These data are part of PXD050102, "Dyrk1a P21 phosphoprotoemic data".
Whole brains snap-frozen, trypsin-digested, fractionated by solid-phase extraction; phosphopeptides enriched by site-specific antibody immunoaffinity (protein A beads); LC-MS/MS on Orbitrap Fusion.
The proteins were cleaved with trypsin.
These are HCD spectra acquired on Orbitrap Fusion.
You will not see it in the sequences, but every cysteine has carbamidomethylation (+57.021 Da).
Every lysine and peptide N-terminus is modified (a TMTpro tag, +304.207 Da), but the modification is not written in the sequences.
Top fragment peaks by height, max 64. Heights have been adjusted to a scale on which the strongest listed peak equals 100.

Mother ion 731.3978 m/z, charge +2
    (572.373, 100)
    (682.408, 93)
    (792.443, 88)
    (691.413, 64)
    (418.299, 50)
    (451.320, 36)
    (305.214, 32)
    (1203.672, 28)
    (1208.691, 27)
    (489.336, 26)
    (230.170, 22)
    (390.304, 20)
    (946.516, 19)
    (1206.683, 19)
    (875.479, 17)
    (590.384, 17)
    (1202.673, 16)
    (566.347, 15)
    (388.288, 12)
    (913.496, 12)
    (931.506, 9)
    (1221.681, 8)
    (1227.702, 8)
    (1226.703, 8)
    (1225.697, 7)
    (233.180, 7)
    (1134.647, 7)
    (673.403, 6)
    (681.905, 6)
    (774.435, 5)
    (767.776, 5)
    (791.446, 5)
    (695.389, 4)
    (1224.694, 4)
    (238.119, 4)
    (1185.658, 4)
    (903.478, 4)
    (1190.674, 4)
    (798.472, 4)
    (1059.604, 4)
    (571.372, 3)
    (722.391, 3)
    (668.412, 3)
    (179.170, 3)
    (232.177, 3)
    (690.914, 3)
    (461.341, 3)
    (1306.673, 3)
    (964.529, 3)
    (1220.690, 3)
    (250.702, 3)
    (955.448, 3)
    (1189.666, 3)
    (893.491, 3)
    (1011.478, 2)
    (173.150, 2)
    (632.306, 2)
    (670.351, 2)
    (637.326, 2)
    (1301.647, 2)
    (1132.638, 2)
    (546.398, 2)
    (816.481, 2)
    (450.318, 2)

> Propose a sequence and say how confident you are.
LAT(+79.97)PEDK
Probability: 99%
Other contenders: none

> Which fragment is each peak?
451.320 [y(1)+]; 566.347 [y(2)+]; 695.389 [y(3)+]; 792.443 [y(4)+]; 418.299 [b(1)+]; 489.336 [b(2)+]; 670.351 [b(3)+]; 1011.478 [b(6)+]; 774.435 [y(4)-H2O+]; 875.479 [y(5)-H3PO4+]; 955.448 [y(5)-H2O+]; 946.516 [y(6)-H3PO4+]; 572.373 [b(3)-H3PO4+]; 798.472 [b(5)-H3PO4+]; 913.496 [b(6)-H3PO4+]; 390.304 [a(1)+]; 461.341 [a(2)+]; 682.408 [prec-H3PO4++]; 722.391 [prec-H2O++]; 305.214 [cleaved tag]

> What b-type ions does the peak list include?
b1, b2, b3 and b6.